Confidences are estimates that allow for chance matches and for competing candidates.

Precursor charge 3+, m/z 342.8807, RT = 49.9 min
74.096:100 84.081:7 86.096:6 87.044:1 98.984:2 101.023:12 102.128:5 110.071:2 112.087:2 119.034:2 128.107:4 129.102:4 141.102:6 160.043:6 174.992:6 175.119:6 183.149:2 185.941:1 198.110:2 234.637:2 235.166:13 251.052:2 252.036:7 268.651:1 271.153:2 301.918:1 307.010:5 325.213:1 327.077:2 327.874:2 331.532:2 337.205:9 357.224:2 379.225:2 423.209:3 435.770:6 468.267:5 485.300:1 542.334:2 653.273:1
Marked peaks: y(1) +R at 175.119, y(4) +PGR at 485.300, y(6)(2+) +SK(cam) at 379.225, y(7)(2+) +L at 435.770, b(3) +RLS at 357.224, b(4) +K(cam) at 542.334, y(4)-NH3 at 468.267, y(4)-NH3(2+) at 234.637, prec-NH3(3+) at 337.205, immonium L/I at 86.096, immonium R-NH3 at 112.087
Top candidate: RLSK(cam)PGRR (confidence 75%)
Measured neutral mass: 1025.620 Da

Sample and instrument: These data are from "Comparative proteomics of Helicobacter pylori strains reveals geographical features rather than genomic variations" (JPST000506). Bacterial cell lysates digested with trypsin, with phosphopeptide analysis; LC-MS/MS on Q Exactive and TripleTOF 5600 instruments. Sample details: organism: Helicobacter pylori. The digesting enzyme was trypsin.